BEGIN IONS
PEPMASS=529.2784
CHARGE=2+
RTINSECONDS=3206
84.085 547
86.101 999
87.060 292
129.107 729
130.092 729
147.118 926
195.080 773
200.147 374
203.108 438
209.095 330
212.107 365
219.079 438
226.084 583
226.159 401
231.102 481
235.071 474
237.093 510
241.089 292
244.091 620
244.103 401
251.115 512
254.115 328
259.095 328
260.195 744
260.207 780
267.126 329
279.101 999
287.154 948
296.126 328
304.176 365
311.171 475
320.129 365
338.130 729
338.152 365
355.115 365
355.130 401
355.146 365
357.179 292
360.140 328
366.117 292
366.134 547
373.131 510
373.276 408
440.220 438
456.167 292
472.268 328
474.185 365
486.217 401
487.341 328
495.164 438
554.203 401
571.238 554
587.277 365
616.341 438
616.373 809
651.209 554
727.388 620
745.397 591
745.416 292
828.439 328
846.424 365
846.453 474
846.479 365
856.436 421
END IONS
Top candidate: NPTEENILK, probability 99%
Modified residues: none
Elemental formula: C45H76N12O17
Error: -2.7 ppm
Share of listed intensity explained: 20%
Taxon: Helicobacter pylori
Measured neutral mass: 1056.542 Da
Order not shown by the fragments: N1-P2, L8-K9
Peak identities: 195.080 (b2-NH3); 212.107 (b2); 260.195 (y2); 296.126 (b3-NH3); 373.276 (y3); 554.203 (b5-NH3); 571.238 (b5); 616.373 (y5); 727.388 (y6-H2O); 745.416 (y6); 828.439 (y7-H2O); 846.453 (y7)

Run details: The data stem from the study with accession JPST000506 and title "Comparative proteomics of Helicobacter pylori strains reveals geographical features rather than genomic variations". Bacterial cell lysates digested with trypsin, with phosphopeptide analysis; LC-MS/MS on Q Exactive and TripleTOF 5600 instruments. The sample: organism: Helicobacter pylori. Proteins were digested with trypsin.